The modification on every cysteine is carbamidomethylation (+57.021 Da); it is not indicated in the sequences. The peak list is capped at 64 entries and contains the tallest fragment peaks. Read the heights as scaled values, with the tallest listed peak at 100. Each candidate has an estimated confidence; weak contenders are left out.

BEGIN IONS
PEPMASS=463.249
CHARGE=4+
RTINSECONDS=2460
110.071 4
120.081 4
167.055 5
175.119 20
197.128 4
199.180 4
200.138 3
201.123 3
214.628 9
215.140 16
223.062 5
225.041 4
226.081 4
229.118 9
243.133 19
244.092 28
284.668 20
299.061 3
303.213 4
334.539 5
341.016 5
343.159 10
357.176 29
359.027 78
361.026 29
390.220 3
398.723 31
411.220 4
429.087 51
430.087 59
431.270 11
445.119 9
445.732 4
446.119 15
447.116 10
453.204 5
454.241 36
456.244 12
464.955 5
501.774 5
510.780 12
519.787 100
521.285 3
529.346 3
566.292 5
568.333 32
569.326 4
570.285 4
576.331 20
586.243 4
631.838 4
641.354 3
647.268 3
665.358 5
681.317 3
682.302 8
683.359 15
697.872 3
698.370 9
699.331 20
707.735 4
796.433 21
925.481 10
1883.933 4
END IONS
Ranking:
1. IDQVNQ(deam)LLELDHQKR, probability 90%
2. IDQVN(deam)QLLELDHQKR, probability 10%
The doubt is over which residue is modified.
Modified residues: deamidation on Q6
Calculated monoisotopic mass: 1848.9694 Da
Share of listed intensity explained: 56%
Bond coverage: 12 of 14
Source protein: COP9 signalosome complex subunit 2 (COPS2, P61201)
Measured neutral mass: 1848.967 Da
Residues whose order the peaks leave open: I1-D2, L8-E9
Marked peaks under the best match: 110.071 -> H immonium | 175.119 -> y1 | 201.123 -> a2 | 215.140 -> int. Q(deam)L-CO | 229.118 -> b2 | 243.133 -> int. Q(deam)L | 244.092 -> int. DQ | 284.668 -> y4^2+ | 303.213 -> y2 | 343.159 -> int. DQV | 357.176 -> b3 | 398.723 -> y6^2+ | 431.270 -> y3 | 454.241 -> y7-H2O^2+ | 456.244 -> b4 | 510.780 -> y8-H2O^2+ | 519.787 -> y8^2+ | 568.333 -> y4 | 570.285 -> b5 | 576.331 -> y9^2+ | 631.838 -> y10-H2O^2+ | 681.317 -> b6-H2O | 682.302 -> b6-NH3 | 683.359 -> y5 | 697.872 -> y11^2+ | 699.331 -> b6 | 796.433 -> y6

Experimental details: The sample was sourced from Homo sapiens. Peptides were generated by digestion with trypsin. The peptide ions were fragmented by HCD.